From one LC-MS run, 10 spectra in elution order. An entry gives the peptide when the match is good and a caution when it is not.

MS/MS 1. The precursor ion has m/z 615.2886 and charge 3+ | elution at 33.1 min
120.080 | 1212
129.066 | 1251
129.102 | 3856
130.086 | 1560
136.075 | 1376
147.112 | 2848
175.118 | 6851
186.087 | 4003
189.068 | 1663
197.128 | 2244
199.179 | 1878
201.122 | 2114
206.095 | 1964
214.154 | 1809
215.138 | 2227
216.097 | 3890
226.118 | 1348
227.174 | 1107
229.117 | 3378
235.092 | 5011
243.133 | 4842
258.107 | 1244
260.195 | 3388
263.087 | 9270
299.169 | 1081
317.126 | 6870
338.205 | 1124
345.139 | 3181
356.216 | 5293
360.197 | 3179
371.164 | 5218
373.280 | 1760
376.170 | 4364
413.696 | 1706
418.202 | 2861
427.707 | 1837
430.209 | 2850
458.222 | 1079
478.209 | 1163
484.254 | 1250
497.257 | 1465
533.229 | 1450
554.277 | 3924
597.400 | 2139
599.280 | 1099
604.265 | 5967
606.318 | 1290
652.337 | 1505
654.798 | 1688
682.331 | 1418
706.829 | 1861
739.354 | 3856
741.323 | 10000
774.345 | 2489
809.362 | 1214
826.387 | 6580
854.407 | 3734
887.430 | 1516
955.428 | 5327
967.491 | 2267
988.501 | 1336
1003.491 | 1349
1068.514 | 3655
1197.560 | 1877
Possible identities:
1. MGQLSQELESGQGHGQR at M+2 99%
Molecular formula: C73H120N26O28S
Monoisotopic mass: 1840.8486 Da
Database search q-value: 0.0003
Peak assignments:
y1 +R	175.12
y3 +GQ	360.20
y4 +H	497.26
y5 +G	554.28
y6 +Q	682.33
y7 +G	739.35
y8 +S	826.39
y8^2+	413.70
y9 +E	955.43
y10 +L	1068.51
y11 +E	1197.56
y11^2+	599.28
y13^2+ +SQ	706.83
b2 +MG	189.07
b3 +Q	317.13
b4 +L	430.21
b7 +SQE	774.35
b8 +L	887.43
y8-NH3	809.36
y12-NH3^2+	654.80
internal GQL	299.17
internal SQE	345.14
internal LSQE	458.22

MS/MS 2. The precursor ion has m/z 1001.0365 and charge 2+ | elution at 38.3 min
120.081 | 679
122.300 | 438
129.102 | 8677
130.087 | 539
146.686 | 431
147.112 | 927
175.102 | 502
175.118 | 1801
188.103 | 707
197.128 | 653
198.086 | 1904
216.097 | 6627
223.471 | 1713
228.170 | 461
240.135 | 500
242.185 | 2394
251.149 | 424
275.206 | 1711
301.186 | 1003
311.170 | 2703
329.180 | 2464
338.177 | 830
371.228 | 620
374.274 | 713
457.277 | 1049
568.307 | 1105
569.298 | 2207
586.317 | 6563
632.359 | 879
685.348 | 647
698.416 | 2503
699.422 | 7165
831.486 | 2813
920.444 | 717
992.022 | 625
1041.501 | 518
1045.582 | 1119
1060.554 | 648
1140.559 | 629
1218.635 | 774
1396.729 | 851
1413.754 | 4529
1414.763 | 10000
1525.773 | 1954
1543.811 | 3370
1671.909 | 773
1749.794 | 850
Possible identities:
1. NTLKEPVGDSINVEEVKK at M+2 99%
Molecular formula: C86H147N23O31
Monoisotopic mass: 1998.0633 Da
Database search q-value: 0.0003
Peak assignments:
y1 +K	147.11
y2 +K	275.21
y3 +V	374.27
y5 +EE	632.36
y9	1045.58
y13	1413.75
b2 +NT	216.10
b3 +L	329.18
b4 +K	457.28
b5 +E	586.32
y1-H2O	129.10
y1-NH3	130.09
y13-NH3	1396.73
y14-NH3	1525.77
b2-H2O	198.09
b3-H2O	311.17
b5-H2O	568.31
a2	188.10
a3	301.19
internal PV	197.13
internal VK	228.17
internal LK	242.19
internal LKE	371.23
y13 iso1	1414.76

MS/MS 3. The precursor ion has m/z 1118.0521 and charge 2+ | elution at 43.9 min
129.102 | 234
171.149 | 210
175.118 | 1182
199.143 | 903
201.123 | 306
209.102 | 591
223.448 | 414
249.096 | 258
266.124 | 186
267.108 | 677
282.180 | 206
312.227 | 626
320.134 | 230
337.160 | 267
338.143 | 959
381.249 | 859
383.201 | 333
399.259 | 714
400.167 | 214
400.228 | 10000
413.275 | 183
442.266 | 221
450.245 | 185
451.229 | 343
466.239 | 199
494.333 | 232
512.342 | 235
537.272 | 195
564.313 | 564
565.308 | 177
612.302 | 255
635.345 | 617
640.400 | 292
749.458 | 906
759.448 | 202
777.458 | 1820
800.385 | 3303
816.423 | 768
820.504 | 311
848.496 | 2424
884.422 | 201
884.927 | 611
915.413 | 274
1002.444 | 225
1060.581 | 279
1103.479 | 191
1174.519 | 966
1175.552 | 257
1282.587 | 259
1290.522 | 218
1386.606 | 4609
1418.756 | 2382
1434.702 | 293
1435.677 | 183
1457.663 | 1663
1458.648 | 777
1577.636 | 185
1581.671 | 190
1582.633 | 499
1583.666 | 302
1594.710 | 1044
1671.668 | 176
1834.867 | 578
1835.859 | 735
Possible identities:
1. VVLSLQHAPDATSN[Deamidated]STPDPQR at M+1 90%
Molecular formula: C94H152N28O35
Monoisotopic mass: 2233.0975 Da
Peak assignments:
y1 +R	175.12
y3 +PQ	400.23
y5 +PD	612.30
y7 +ST	800.39
y8 +N[Deamidated]	915.41
y9 +S	1002.44
y11 +AT	1174.52
y13 +PD	1386.61
y15 +HA	1594.71
y17 +LQ	1835.86
b2 +VV	199.14
b3 +L	312.23
b4 +S	399.26
b5 +L	512.34
b6 +Q	640.40
b7 +H	777.46
b8 +A	848.50
b10 +PD	1060.58
b14	1434.70
b18	1834.87
y3-NH3	383.20
b4-H2O	381.25
b5-H2O	494.33
b7-H2O	759.45
a2	171.15
a7	749.46
a8	820.50
internal LS	201.12
internal HA	209.10
internal QH	266.12
internal QHA	337.16
internal VLSL	413.28
internal LSLQ	442.27
internal LQHA	450.25
internal SLQH	466.24

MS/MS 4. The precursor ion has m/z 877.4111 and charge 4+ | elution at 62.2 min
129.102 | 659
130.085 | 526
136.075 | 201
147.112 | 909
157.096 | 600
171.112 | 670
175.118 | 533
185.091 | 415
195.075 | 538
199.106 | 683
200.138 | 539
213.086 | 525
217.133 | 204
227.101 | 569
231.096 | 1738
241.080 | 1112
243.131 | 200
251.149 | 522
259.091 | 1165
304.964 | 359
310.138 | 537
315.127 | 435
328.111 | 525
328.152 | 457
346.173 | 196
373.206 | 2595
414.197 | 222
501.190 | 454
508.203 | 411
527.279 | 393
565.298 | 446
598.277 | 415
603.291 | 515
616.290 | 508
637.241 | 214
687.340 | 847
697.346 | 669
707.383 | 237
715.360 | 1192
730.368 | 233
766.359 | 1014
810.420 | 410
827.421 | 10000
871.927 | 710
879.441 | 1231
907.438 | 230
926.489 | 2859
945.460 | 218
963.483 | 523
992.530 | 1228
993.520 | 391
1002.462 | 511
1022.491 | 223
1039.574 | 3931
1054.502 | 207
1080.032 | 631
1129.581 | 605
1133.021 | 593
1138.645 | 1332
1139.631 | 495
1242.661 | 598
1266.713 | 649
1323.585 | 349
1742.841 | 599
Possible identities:
1. EESPTELESAHHPFTAPNSSDIHLLYTEPEK at M+1 90%
Molecular formula: C154H229N39O55
Monoisotopic mass: 3504.6321 Da
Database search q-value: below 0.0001
Peak assignments:
y1 +K	147.11
y3 +PE	373.21
y5 +TE	603.29
y6 +Y	766.36
y7 +L	879.44
y8 +L	992.53
y9 +H	1129.58
y9^2+	565.30
y10 +I	1242.66
y15	1742.84
y15^2+	871.93
y16^2+ +A	907.44
y19^2+ +PFT	1080.03
b2 +EE	259.09
y1-H2O	129.10
y1-NH3	130.09
y18-H2O^2+	1022.49
b2-H2O	241.08
b3-H2O	328.11
a2	231.10
internal PFT	346.17
internal PNSSD	501.19
imm. Y	136.08

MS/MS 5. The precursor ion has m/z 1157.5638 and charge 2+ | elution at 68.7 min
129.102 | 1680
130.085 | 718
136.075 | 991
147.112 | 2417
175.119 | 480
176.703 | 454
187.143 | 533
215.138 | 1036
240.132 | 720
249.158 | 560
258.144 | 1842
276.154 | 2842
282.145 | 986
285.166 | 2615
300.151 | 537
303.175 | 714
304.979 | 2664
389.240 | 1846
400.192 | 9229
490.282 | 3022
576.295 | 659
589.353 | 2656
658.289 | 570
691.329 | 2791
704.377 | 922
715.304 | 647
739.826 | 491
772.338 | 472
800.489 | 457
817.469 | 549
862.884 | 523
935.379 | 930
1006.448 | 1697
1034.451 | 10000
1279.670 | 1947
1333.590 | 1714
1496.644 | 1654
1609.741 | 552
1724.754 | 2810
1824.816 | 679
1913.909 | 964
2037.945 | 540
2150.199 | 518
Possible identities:
1. RQN[Deamidated]GEEGYVPTTYIDVTLEK at M+1 90%
Molecular formula: C101H157N25O37
Monoisotopic mass: 2312.1172 Da
Peak assignments:
y1 +K	147.11
y2 +E	276.15
y3 +L	389.24
y4 +T	490.28
y5 +V	589.35
y6 +D	704.38
y7 +I	817.47
y11	1279.67
y17	1913.91
b2 +RQ	285.17
b3 +N[Deamidated]	400.19
b6 +GEE	715.30
b8 +GY	935.38
b9 +V	1034.45
b12 +PTT	1333.59
b13 +Y	1496.64
b14 +I	1609.74
b15 +D	1724.75
b15^2+	862.88
b18 +VTL	2037.95
y1-H2O	129.10
y1-NH3	130.09
y2-H2O	258.14
y18-NH3^2+	1006.45
b12-H2O^2+	658.29
b13-H2O^2+	739.83
internal TL-CO	187.14
internal TL	215.14
internal PTT-H2O	282.15
internal PTT	300.15
internal PTTYID	691.33
imm. Y	136.08

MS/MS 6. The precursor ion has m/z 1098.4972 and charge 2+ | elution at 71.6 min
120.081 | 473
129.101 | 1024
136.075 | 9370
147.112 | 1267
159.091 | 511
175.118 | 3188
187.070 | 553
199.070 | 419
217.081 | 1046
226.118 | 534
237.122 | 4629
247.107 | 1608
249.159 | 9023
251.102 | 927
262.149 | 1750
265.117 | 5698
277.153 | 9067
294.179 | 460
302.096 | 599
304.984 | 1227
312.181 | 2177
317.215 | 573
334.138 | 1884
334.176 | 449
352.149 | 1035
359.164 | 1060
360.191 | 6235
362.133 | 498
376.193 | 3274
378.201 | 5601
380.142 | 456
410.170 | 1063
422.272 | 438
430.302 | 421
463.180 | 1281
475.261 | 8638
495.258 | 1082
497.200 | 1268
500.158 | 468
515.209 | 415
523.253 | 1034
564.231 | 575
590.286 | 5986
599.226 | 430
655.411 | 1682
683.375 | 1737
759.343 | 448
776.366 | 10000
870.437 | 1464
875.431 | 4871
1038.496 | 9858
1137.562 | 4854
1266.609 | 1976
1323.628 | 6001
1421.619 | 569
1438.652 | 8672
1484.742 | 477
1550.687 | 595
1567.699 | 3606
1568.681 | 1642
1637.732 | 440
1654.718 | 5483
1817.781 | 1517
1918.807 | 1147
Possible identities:
1. IYTYSEN[Deamidated]GEVYVWDVNSR at M+1 90%
Molecular formula: C99H139N23O34
Monoisotopic mass: 2193.9855 Da
Peak assignments:
y1 +R	175.12
y2 +S	262.15
y3 +N	376.19
y4 +V	475.26
y5 +D	590.29
y6 +W	776.37
y7 +V	875.43
y8 +Y	1038.50
y9 +V	1137.56
y10 +E	1266.61
y11 +G	1323.63
y12 +N[Deamidated]	1438.65
y13 +E	1567.70
y14 +S	1654.72
y15 +Y	1817.78
b2 +IY	277.15
b3 +T	378.20
y3-NH3	359.16
y6-NH3	759.34
y12-NH3	1421.62
b3-H2O	360.19
b4-H2O	523.25
a2	249.16
internal GE	187.07
internal SE-H2O	199.07
internal SE	217.08
internal YT-CO	237.12
internal YT-H2O	247.11
internal YS	251.10
internal YT	265.12
internal EN[Deamidated]G	302.10
internal TYS-H2O	334.14
internal TYS	352.15
internal YSE-H2O	362.13
internal YSE	380.14
internal YTYS	515.21
imm. Y	136.08
imm. W	159.09

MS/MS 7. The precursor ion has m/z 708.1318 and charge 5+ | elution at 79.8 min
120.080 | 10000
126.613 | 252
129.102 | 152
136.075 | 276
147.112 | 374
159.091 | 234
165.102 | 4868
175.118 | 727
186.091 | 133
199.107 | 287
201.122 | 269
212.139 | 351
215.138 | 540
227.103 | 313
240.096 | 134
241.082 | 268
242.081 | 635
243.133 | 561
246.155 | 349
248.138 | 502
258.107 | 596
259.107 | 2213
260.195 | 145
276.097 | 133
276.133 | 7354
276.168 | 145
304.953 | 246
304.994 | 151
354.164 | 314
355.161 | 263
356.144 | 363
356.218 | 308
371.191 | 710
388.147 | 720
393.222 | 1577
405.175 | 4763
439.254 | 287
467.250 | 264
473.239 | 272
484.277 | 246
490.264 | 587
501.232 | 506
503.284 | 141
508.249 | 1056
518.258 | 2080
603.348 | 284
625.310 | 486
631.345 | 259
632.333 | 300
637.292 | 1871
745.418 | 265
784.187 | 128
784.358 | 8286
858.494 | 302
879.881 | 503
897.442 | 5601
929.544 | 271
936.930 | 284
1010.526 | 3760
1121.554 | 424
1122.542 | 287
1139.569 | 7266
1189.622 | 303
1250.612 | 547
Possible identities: unassigned

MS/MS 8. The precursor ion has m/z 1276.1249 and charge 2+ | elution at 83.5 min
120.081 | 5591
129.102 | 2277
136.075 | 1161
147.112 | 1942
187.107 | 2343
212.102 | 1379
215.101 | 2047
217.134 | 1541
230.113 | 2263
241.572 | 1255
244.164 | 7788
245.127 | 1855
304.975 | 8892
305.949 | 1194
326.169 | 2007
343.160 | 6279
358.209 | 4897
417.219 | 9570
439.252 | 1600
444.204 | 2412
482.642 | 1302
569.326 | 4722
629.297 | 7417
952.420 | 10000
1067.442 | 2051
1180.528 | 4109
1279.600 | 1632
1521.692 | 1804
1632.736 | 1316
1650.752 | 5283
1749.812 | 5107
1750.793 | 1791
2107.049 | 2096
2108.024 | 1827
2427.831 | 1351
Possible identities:
1. DVQTPFLVELEVLDGHEPDGGQR at M+1 99%
Molecular formula: C111H172N30O39
Monoisotopic mass: 2549.2398 Da
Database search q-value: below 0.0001
Peak assignments:
y4	417.22
y6 +PD	629.30
y9 +GHE	952.42
y10 +D	1067.44
y11 +L	1180.53
y12 +V	1279.60
y15 +ELE	1650.75
y16 +V	1749.81
y19 +PFL	2107.05
b2 +DV	215.10
b3 +Q	343.16
b4 +T	444.20
y15-H2O	1632.74
a2	187.11
internal QT-H2O	212.10
internal PF-CO	217.13
internal QT	230.11
internal PF	245.13
internal PFL	358.21
imm. F	120.08

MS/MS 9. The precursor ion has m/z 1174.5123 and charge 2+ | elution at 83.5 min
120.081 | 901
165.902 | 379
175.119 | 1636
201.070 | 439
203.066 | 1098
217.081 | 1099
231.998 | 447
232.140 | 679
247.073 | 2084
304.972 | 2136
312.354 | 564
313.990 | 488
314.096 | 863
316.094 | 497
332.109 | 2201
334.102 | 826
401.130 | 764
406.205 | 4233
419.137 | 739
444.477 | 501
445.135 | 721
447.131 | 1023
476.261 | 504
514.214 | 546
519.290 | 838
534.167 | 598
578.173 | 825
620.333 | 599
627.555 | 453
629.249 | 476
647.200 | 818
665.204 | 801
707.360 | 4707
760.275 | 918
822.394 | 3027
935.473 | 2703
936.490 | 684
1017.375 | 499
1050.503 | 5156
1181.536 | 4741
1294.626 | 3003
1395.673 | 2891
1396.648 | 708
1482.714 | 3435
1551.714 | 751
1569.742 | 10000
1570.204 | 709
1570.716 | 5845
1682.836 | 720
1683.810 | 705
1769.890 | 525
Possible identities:
1. MDSEDSISSTLMDIDSTISSGR at M+1 99%
Molecular formula: C92H155N25O42S2
Monoisotopic mass: 2346.0203 Da
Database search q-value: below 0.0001
Peak assignments:
y1 +R	175.12
y2 +G	232.14
y4 +SS	406.21
y5 +I	519.29
y6 +T	620.33
y7 +S	707.36
y8 +D	822.39
y9 +I	935.47
y10 +D	1050.50
y11 +M	1181.54
y12 +L	1294.63
y13 +T	1395.67
y14 +S	1482.71
y15 +S	1569.74
y16 +I	1682.84
y17 +S	1769.89
b2 +MD	247.07
b3 +S	334.10
b5 +ED	578.17
b6 +S	665.20
y15-H2O	1551.71
b3-H2O	316.09
b4-H2O	445.14
b6-H2O	647.20
b7-H2O	760.28
internal DS	203.07
internal SE	217.08
internal DSE-H2O	314.10
internal DSE	332.11
internal SEDS	419.14

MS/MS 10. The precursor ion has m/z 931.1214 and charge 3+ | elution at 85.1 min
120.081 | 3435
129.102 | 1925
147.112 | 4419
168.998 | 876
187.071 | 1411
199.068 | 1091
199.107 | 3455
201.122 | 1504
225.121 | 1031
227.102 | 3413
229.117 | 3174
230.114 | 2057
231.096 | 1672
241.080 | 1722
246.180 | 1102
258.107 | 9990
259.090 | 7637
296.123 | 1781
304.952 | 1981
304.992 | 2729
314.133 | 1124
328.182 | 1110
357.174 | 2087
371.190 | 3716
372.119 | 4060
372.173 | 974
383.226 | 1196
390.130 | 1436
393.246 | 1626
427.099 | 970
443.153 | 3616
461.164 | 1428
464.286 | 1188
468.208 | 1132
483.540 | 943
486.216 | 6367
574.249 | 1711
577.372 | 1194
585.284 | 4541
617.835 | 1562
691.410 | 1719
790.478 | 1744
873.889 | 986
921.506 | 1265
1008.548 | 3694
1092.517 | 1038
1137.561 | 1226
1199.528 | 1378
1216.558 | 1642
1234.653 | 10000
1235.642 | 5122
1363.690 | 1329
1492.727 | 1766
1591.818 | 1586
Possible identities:
1. EEMALGADPTALVEEPESMVNLAFVK at M+1 99%
Molecular formula: C122H196N28O42S2
Monoisotopic mass: 2789.3503 Da
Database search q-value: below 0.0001
Peak assignments:
y1 +K	147.11
y2 +V	246.18
y3 +F	393.25
y4 +A	464.29
y5 +L	577.37
y6 +N	691.41
y7 +V	790.48
y8 +M	921.51
y9 +S	1008.55
y11 +PE	1234.65
y11^2+	617.84
y12 +E	1363.69
y13 +E	1492.73
y14 +V	1591.82
b2 +EE	259.09
b3 +M	390.13
b4 +A	461.16
b5 +L	574.25
y1-H2O	129.10
b2-H2O	241.08
b3-H2O	372.12
b4-H2O	443.15
a2	231.10
internal AD	187.07
internal PT	199.11
internal VE-CO	201.12
internal EP	227.10
internal VE	229.12
internal DPT-H2O	296.12
internal DPT	314.13
internal LGAD	357.17
internal PTAL	383.23
imm. F	120.08

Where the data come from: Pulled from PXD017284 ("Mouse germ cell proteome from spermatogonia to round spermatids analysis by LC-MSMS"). Organism of origin: Mus musculus. Sample conditions: material: male germ cells; fraction: fraction 1. Enzyme: trypsin. MS/MS on Q Exactive HF, fragmentation by HCD.